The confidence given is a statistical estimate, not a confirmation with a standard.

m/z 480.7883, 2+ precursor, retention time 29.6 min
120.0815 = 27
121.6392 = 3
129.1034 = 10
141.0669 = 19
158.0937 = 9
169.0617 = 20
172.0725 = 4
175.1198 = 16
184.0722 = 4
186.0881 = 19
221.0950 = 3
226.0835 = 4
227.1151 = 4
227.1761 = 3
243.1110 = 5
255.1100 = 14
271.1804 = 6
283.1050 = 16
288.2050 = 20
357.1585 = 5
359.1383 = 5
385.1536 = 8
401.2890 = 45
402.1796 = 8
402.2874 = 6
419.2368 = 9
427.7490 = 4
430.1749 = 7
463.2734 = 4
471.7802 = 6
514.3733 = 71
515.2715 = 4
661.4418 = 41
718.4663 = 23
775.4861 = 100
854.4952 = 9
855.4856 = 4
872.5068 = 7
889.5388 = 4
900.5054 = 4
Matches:
  ANGGFLIIR: 99%
Chemical formula: C44H73N13O11
Error: +7.1 ppm
Intensity explained: 77%
Backbone bonds with an ion: 7 of 8
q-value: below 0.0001
Residues the ladder does not order: A1-N2
Ion assignments: y7 at 775.4861; y4 at 514.3733; y3 at 401.2890; y5 at 661.4418; imm(F) at 120.0815; y6 at 718.4663; y2 at 288.2050; b2-NH3 at 169.0617; b2 at 186.0881; b4-NH3 at 283.1050; y1 at 175.1198; a2 at 158.0937; y8-NH3 at 872.5068; b5-NH3 at 430.1749; p-H2O++ at 471.7802; y2-NH3 at 271.1804; b3 at 243.1110; b3-NH3 at 226.0835; int(NG) at 172.0725; int(LI) at 227.1761

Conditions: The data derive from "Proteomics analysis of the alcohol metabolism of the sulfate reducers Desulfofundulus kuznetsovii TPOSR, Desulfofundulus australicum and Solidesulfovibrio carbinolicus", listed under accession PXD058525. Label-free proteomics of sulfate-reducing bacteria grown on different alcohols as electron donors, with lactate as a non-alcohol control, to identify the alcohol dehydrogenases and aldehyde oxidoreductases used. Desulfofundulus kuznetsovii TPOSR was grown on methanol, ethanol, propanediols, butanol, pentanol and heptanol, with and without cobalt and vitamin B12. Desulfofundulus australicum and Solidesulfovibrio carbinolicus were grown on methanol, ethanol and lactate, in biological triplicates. The protein sample was treated with trypsin for digestion. Which instrument and fragmentation? Orbitrap Exploris 480 and HCD.